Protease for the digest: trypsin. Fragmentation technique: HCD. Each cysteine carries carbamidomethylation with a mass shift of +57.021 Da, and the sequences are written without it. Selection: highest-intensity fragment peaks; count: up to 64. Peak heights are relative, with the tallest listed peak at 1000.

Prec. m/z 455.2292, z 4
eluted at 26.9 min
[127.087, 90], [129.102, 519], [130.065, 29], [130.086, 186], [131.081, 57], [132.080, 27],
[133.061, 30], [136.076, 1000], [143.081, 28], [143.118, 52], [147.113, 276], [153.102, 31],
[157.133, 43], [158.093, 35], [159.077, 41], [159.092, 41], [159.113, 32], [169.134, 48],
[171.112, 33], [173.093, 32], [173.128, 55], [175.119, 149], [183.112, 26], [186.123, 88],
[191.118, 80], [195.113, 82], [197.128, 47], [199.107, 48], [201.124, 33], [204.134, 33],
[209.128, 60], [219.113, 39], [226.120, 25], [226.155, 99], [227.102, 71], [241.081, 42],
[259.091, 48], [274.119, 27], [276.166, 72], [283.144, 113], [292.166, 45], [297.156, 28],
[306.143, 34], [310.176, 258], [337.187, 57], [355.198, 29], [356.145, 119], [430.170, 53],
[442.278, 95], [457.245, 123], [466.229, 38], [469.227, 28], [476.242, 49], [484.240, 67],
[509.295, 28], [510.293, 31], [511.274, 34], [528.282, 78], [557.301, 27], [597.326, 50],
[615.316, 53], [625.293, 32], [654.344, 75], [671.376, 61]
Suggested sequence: KPEEIGKEEYSAFYK (confidence 0.98)
Modifications: none
Theoretical neutral mass: 1816.8883 Da
Intensity explained: 71%
Cleavages seen: 10 of 14
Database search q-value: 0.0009
Measured neutral mass: 1816.888 Da
Fragment annotation: 136.076 is Y immonium, 129.102 is y1-H2O, 147.113 is y1, 310.176 is y2, 130.086 is y1-NH3, 457.245 is y3, 356.145 is PEE internal, 226.155 is b2, 186.123 is GK internal, 191.118 is AF-CO internal, 528.282 is y4, 654.344 is b6, 227.102 is PE internal, 484.240 is b4, 209.128 is b2-NH3, 337.187 is b3-H2O, 131.081 is SA-CO internal, 615.316 is y5, 143.118 is IG-CO internal, 597.326 is b5, 259.091 is EE internal, 199.107 is PE-CO internal, 292.166 is y2-H2O, 241.081 is EE-H2O internal, 159.077 is SA internal, 219.113 is AF internal, 466.229 is b4-H2O, 306.143 is SAF internal, 171.112 is IG internal, 355.198 is b3, 469.227 is PEEI internal